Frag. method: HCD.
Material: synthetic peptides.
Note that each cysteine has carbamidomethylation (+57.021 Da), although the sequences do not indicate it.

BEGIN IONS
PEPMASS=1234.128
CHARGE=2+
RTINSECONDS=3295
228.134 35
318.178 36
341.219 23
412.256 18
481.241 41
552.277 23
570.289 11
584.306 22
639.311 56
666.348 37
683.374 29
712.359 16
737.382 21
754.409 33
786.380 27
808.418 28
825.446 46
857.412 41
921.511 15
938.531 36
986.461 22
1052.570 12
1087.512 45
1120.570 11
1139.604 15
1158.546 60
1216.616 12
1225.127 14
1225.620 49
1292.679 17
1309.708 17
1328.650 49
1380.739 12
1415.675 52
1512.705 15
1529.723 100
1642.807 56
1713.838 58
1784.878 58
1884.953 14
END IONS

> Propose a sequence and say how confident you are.
1. INLAGDVAALNSGLATEAFSAYGNK, 0.99

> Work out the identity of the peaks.
318.178 (y3 +GNK), 481.241 (y4 +Y), 552.277 (y5 +A), 639.311 (y6 +S), 786.380 (y7 +F), 857.412 (y8 +A), 986.461 (y9 +E), 1087.512 (y10 +T), 1158.546 (y11 +A), 1328.650 (y13 +GL), 1415.675 (y14 +S), 1529.723 (y15 +N), 1642.807 (y16 +L), 1713.838 (y17 +A), 1784.878 (y18 +A), 1120.570 (y23^2+), 228.134 (b2 +IN), 341.219 (b3 +L), 412.256 (b4 +A), 584.306 (b6 +GD), 683.374 (b7 +V), 754.409 (b8 +A), 825.446 (b9 +A), 938.531 (b10 +L), 1052.570 (b11 +N), 1139.604 (b12 +S), 1309.708 (b14 +GL), 1380.739 (b15 +A), 1512.705 (y15-17), 666.348 (b7-17), 737.382 (b8-17), 808.418 (b9-17), 921.511 (b10-17), 1292.679 (b14-17), 1225.127 (precursor-18^2+), 1225.620 (precursor-17^2+)

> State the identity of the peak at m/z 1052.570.
At m/z 1052.570: b11, corresponding to the first 11 residues (INLAGDVAALN), charge 1+.